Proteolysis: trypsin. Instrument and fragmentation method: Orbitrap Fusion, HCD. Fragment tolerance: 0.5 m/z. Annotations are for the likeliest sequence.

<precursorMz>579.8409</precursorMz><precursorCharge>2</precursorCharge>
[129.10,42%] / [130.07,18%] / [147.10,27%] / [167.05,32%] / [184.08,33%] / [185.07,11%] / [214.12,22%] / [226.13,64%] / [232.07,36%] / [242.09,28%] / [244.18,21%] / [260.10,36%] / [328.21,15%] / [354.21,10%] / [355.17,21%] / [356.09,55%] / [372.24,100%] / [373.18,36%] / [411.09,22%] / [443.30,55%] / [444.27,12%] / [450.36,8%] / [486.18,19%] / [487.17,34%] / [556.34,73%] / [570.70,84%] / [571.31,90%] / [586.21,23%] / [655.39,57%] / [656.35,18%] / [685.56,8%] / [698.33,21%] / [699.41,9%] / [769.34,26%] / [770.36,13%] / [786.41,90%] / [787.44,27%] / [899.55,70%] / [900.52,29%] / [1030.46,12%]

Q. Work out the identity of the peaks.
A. [(129.10, "y1-H2O+"), (147.10, "y1+"), (232.07, "a2+"), (242.09, "b2-H2O+"), (260.10, "b2+"), (328.21, "y6++"), (354.21, "y3-H2O+"), (355.17, "b3-H2O+"), (356.09, "b3-NH3+"), (372.24, "y3+"), (443.30, "y4+"), (444.27, "y4+ isotope"), (450.36, "y8++"), (486.18, "b4-H2O+"), (487.17, "b4-NH3+"), (556.34, "y5+"), (571.31, "prec-H2O++"), (586.21, "b5-NH3+"), (655.39, "y6+"), (656.35, "y6+ isotope"), (698.33, "b6-H2O+"), (699.41, "b6-H2O+ isotope"), (769.34, "b7-H2O+"), (786.41, "y7+"), (787.44, "b7+"), (899.55, "y8+"), (900.52, "y8+ isotope"), (1030.46, "y9+")]

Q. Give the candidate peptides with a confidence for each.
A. QMIMVLAPKK [0.98]

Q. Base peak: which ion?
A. m/z 372.24 is identified as y3+, representing the last 3 residues (PKK), charge 1+.

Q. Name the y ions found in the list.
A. y1, y3, y4, y5, y6, y7, y8 and y9.